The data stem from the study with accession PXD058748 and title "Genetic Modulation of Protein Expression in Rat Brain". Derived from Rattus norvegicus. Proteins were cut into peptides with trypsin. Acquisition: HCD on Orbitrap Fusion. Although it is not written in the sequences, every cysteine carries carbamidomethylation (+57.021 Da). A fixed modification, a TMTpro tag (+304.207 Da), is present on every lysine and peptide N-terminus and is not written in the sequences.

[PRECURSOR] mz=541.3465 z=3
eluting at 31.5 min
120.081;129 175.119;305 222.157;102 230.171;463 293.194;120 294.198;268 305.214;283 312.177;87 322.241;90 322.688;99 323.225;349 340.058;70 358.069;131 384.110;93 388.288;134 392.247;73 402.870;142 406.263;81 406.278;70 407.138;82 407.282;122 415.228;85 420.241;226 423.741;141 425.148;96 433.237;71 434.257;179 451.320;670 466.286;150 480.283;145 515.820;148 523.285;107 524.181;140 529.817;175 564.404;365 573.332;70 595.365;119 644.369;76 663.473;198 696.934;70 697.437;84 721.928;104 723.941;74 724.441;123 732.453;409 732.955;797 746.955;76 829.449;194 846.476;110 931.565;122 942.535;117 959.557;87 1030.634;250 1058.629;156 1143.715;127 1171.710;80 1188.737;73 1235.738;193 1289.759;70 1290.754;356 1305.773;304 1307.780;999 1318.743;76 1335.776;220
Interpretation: ERAQGIVLK
ID confidence: firm, 98%
Alternatives: -
Calculated mass: 1621.0172 Da; Error: +0.3 ppm; Share of listed intensity explained: 32%; Backbone bonds with an ion: 5 of 8; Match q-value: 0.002; Taxon: Rattus norvegicus; Order not shown by the fragments: R2-G5
Fragment annotation: 451.320 (y1 +K) | 564.404 (y2 +L) | 663.473 (y3 +V) | 434.257 (b1 +E) | 846.476 (b5) | 423.741 (b5++) | 959.557 (b6 +I) | 480.283 (b6++) | 1058.629 (b7 +V) | 529.817 (b7++) | 1171.710 (b8 +L) | 573.332 (b2-NH3) | 644.369 (b3-NH3) | 322.688 (b3-NH3++) | 829.449 (b5-NH3) | 415.228 (b5-NH3++) | 942.535 (b6-NH3) | 406.263 (a1) | 931.565 (a6) | 1030.634 (a7) | 1143.715 (a8) | 305.214 (whole tag)